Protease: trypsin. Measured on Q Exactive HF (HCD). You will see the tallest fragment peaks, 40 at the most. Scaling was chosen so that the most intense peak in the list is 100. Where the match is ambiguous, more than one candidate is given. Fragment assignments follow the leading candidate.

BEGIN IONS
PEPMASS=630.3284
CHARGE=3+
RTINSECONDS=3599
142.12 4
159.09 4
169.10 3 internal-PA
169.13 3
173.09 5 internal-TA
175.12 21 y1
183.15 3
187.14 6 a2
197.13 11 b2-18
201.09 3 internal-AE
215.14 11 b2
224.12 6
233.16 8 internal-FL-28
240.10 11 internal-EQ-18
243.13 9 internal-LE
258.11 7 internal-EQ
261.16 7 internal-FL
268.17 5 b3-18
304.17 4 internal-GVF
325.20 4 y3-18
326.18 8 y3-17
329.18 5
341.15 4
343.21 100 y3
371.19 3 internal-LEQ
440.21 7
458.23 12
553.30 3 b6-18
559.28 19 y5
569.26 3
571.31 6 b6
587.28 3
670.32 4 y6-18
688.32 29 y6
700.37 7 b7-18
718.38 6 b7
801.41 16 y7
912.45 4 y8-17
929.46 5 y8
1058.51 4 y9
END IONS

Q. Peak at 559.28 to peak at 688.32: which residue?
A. Gap: 129.04 | Match: glutamate (E) | Residue mass: 129.04

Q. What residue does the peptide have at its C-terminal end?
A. Residue: arginine (R).

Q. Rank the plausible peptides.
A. ITAEGVFLEQLETDPAR
Est. probability: 0.99
Runners-up: nothing close

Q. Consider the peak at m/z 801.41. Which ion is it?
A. That peak, m/z 801.41, is y7: the last 7 residues (LETDPAR), charge 1+.